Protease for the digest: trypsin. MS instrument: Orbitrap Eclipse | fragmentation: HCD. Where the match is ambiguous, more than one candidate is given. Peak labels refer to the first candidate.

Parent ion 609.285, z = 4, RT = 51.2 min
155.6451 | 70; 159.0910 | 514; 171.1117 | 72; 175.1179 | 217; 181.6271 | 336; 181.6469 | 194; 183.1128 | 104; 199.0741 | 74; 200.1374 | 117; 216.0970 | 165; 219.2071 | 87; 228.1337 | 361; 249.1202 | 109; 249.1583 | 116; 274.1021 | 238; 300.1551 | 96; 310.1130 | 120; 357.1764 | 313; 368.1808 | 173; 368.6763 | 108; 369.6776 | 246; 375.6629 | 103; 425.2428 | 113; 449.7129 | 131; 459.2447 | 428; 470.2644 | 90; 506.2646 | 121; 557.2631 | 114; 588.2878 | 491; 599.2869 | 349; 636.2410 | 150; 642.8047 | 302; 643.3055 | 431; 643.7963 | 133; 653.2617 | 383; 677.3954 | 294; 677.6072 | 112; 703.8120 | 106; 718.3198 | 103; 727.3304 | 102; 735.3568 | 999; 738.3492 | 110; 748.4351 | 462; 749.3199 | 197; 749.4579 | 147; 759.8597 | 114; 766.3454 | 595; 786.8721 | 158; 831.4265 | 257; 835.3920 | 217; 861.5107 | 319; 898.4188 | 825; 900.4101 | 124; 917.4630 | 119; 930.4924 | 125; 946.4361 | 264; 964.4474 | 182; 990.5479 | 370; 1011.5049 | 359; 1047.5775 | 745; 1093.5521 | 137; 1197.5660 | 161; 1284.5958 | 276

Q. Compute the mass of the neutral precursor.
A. The value is 2433.111 Da, the product of (m/z − 1.00728) and 4.

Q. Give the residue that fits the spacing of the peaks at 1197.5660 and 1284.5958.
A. The separation is 87.0298, consistent with serine (S) at residue mass 87.0320.

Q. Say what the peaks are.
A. 175.12 (y1 +R); 459.24 (y3 +FH); 588.29 (y4 +E); 735.36 (y5 +F); 368.18 (y5++); 898.42 (y6 +Y); 449.71 (y6++); 1011.50 (y7 +L); 1197.57 (y9 +GE); 599.29 (y9++); 1284.60 (y10 +S); 642.80 (y10++); 216.10 (b2 +TN); 653.26 (b6); 766.35 (b7 +L); 964.45 (b9 +PT); 727.33 (y11-NH3++); 636.24 (b6-NH3); 749.32 (b7-NH3); 946.44 (b9-H2O); 738.35 (a7); 274.10 (int SGE); 300.16 (int GEL); 310.11 (int GHD); 159.09 (imm. W); 643.31 (y10++ iso1)

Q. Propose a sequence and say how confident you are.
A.
1) TNQGHDLPTWSGELYFEFHR	99%

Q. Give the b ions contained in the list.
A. b2, b6, b7 and b9.

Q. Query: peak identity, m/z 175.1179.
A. For m/z 175.1179, the assignment is y1: the last residue (R), charge 1+.

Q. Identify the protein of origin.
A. Alpha-mannosidase (AMS1, P22855), residues 549 to 568.

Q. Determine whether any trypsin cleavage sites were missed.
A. No missed sites.